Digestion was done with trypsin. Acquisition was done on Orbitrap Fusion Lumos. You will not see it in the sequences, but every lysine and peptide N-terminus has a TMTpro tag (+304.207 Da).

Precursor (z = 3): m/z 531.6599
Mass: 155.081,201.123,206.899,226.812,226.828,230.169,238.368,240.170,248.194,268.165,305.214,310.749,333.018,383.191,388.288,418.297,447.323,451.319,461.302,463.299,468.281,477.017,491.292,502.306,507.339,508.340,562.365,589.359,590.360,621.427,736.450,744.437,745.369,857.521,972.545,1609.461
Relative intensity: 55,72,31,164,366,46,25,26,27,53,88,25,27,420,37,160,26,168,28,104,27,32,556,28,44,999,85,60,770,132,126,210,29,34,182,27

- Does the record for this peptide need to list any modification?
  No, none.

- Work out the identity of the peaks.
  451.32: y1
508.34: y2
621.43: y3
736.45: y4
502.31: y7^2
491.29: b1
590.36: b2
744.44: b4
857.52: b5
972.55: b6
463.30: a1
562.37: a2
155.08: int(PG)
268.17: int(PGL)
383.19: int(PGLD)
305.21: intact tag

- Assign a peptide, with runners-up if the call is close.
  WVPGLDIGK (high, 99%)

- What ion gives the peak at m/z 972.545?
  The ion observed at m/z 972.545 is b6. It represents the first 6 residues (WVPGLD), charge 1+.

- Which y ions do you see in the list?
  y1, y2, y3, y4 and y7.

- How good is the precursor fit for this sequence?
  The calculated value is m/z 531.6600, and the resulting error is -0.3 ppm.